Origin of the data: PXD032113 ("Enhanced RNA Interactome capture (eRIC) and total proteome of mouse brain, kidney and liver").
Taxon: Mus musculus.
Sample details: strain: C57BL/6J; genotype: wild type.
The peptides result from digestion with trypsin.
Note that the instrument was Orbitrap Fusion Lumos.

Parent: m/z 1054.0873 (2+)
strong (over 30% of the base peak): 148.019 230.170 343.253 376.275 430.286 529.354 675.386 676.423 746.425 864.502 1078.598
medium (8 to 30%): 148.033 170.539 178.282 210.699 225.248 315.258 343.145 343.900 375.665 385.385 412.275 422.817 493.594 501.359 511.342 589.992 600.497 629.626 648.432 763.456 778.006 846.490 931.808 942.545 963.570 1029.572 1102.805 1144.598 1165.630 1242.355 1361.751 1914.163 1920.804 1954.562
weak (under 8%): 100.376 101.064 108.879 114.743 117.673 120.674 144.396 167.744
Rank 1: [+229.1629]-LSVFSTVDSPVAPSDK[+229.1629]
Match probability: 0.99
Also possible: none found
PTMs: a TMT 6/10/11-plex tag on the N-terminus and a TMT 6/10/11-plex tag on K16
Formula: C89[13C]8H157N19[15N]2O30
Precursor mass error: -0.7 ppm
Explained intensity: 73%
Backbone bonds with an ion: 12 of 15
Residues whose order the peaks leave open: P10-V11, P13-D15
Matched peaks: 230.170 (cleaved tag); 315.258 (a1); 343.253 (b1); 376.275 (y1); 412.275 (b2-H2O); 430.286 (b2); 501.359 (a3); 511.342 (b3-H2O); 529.354 (b3); 648.432 (a4); 675.386 (y4); 676.423 (b4); 746.425 (y5); 763.456 (b5); 846.490 (b6-H2O); 864.502 (b6); 942.545 (y7); 963.570 (b7); 1029.572 (y8); 1078.598 (b8); 1144.598 (y9); 1165.630 (b9); 1361.751 (b11)